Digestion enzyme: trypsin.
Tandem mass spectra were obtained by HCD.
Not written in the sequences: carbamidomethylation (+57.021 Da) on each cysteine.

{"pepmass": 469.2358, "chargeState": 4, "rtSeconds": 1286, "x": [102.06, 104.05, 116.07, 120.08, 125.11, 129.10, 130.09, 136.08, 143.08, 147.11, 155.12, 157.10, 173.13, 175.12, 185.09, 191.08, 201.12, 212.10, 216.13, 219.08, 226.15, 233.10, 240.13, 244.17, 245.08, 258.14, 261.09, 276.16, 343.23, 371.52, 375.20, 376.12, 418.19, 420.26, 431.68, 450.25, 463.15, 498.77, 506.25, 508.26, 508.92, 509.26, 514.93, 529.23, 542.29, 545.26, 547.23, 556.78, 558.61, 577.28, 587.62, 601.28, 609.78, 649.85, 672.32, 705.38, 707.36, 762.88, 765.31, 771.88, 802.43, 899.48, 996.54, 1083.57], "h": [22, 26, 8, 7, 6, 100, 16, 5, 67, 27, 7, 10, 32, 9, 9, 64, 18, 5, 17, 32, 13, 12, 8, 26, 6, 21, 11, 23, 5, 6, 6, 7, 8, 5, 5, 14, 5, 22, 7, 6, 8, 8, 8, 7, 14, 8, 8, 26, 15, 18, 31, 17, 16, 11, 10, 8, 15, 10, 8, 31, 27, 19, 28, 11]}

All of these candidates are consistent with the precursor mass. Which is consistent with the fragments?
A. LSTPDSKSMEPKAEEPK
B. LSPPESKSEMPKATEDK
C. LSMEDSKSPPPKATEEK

LSMEDSKSPPPKATEEK, choice C.

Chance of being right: 0.99
Peaks accounted for:
102.06  imm E
104.05  imm M
129.10  y1-H2O
130.09  y1-NH3
147.11  y1
157.10  internal SP-CO
173.13  a2
185.09  internal SP
191.08  internal SM-CO
201.12  b2
216.13  internal SK
219.08  internal SM
226.15  internal PK
233.10  internal ME-CO
245.08  internal ED
258.14  y2-H2O
261.09  internal ME
276.16  y2
376.12  internal MED
418.19  internal DSKS
420.26  internal PPPK
450.25  y8 2+
463.15  internal SMED
498.77  y9 2+
506.25  y4
514.93  y14 3+
542.29  y10 2+
558.61  y15 3+
577.28  y5
587.62  y16 3+
649.85  y12 2+
705.38  y6
707.36  y13 2+
762.88  y14-H2O 2+
771.88  y14 2+
802.43  y7
899.48  y8
996.54  y9
1083.57  y10